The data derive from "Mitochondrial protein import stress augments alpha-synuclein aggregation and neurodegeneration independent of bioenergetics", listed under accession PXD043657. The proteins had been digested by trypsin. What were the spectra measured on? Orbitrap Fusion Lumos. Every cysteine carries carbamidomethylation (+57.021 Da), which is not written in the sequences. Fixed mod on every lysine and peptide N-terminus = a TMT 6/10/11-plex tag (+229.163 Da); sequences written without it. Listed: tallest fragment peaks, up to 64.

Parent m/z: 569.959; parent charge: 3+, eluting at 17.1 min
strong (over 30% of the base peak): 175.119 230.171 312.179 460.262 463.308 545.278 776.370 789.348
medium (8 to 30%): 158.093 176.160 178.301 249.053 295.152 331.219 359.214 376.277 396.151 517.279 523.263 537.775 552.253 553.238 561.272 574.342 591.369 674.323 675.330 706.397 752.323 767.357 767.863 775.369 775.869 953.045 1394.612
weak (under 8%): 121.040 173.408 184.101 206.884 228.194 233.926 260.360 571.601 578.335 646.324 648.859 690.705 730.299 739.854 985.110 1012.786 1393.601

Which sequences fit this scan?
EGEEDGRDQSK
Confidence in the match: high

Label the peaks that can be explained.
230.17 whole tag, 331.22 a1, 359.21 b1, 376.28 y1, 460.26 y6(2+), 463.31 y2, 517.28 a3, 545.28 b3, 574.34 y3-NH3, 591.37 y3, 646.32 a4, 674.32 b4, 675.33 y10(2+), 706.40 y4, 789.35 b5

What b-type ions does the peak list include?
b1, b3, b4 and b5.